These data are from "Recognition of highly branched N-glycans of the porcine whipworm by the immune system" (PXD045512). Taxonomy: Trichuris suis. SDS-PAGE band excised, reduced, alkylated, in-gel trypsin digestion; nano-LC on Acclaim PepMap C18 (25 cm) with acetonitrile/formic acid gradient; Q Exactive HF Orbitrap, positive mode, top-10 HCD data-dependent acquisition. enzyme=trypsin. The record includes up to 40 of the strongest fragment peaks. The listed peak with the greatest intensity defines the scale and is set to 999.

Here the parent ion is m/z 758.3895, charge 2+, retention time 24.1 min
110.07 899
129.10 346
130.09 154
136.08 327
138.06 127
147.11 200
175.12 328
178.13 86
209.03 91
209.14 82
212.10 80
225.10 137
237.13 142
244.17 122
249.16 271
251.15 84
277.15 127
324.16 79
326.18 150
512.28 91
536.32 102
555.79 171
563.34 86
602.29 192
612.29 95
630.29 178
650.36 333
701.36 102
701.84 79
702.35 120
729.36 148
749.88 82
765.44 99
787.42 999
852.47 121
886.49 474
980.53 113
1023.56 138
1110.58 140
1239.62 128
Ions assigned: {"110.07": "immonium H", "136.08": "immonium Y", "175.12": "y1", "209.14": "internal HV-CO", "225.10": "internal SH", "237.13": "internal HV", "249.16": "a2", "277.15": "b2", "512.28": "y9++", "555.79": "y10++", "563.34": "y5", "602.29": "a5", "612.29": "b5-H2O", "630.29": "b5", "650.36": "y6", "701.36": "a6", "701.84": "y12++", "729.36": "b6", "749.88": "parent-NH3++", "787.42": "y7", "886.49": "y8", "1023.56": "y9", "1110.58": "y10", "1239.62": "y11"}
Best hit: LYESHVHSFAVAR (confidence 0.99)
Chemical formula: C69H102N20O19; Mass error: +0.9 ppm; Share of listed intensity explained: 74%; Cleavages seen: 9 of 12; From protein: Receptor expression-enhancing protein (M513_09771, A0A085LWH8); Residues: 139-151; Measured neutral mass: 1514.764 Da; Order not fixed by the main ion series: F9-A12